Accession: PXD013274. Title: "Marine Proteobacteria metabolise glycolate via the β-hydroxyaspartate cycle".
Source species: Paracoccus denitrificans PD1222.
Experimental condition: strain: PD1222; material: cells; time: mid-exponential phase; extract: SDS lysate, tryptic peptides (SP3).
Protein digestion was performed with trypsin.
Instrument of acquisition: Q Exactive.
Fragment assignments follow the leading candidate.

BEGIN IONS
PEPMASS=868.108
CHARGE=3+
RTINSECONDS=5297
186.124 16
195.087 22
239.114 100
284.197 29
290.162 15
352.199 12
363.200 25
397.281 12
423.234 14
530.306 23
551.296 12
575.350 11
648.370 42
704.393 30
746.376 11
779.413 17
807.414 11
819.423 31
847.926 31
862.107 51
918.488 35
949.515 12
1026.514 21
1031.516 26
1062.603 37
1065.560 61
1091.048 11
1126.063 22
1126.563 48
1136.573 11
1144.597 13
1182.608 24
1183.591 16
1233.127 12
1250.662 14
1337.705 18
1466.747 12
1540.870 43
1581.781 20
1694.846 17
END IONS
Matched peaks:
| m/z | ion |
|---|---|
| 186.124 | int GK |
| 239.114 | b2 |
| 352.199 | b3 |
| 363.200 | y3 |
| 423.234 | b4 |
| 551.296 | b5 |
| 575.350 | y5 |
| 704.393 | y6 |
| 779.413 | a8 |
| 807.414 | b8 |
| 819.423 | y7 |
| 847.926 | y15^2+ |
| 862.107 | prec-H2O^3+ |
| 918.488 | y8 |
| 1026.514 | y19^2+ |
| 1065.560 | y9 |
| 1126.063 | y21^2+ |
| 1126.563 | y21^2+ 13C |
| 1136.573 | b11 |
| 1182.608 | y22^2+ |
| 1233.127 | y23^2+ |
| 1250.662 | y11 |
| 1337.705 | y12 |
| 1466.747 | y13 |
| 1581.781 | y14 |
| 1694.846 | y15 |
Candidate sequences:
1) HTIAQANATLDESGKFVDELVSTR (0.99)
Modified residues: none; Molecular formula: C111H180N32O40; Monoisotopic mass: 2601.3035 Da; Bond coverage: 17 of 23; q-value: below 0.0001; Protein match: DNA-directed RNA polymerase subunit beta (rpoB, A1B015); Residues: 638-661